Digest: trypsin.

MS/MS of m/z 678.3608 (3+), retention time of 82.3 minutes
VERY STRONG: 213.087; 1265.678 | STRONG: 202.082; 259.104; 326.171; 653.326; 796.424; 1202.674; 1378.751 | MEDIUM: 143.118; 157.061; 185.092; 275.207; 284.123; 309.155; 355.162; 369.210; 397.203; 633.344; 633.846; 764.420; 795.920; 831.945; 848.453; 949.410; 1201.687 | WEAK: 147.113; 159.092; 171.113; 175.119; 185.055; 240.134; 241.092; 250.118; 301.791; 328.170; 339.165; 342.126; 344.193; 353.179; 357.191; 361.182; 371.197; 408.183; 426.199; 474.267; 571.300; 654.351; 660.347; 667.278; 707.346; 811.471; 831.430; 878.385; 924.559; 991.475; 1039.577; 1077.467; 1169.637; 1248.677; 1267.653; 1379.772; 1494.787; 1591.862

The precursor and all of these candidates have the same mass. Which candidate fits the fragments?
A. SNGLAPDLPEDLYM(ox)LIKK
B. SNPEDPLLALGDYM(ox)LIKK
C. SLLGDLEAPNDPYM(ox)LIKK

Choice A, SNGLAPDLPEDLYM(ox)LIKK.

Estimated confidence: confident
Annotated peaks: y10 = 1265.678, b3 = 259.104, internal PDL = 326.171, b2 = 202.082, y11 = 1378.751, internal APD = 284.123, y10-CH4SO = 1201.687, y10++ = 633.344, y2 = 275.207, b4-NH3 = 355.162, y13++ = 795.920, b2-NH3 = 185.055, y7 = 924.559, y6 = 811.471, b3-H2O = 241.092, y1 = 147.113, y10-NH3 = 1248.677, b5-NH3 = 426.199, internal PED = 342.126, y8 = 1039.577, y14++ = 831.430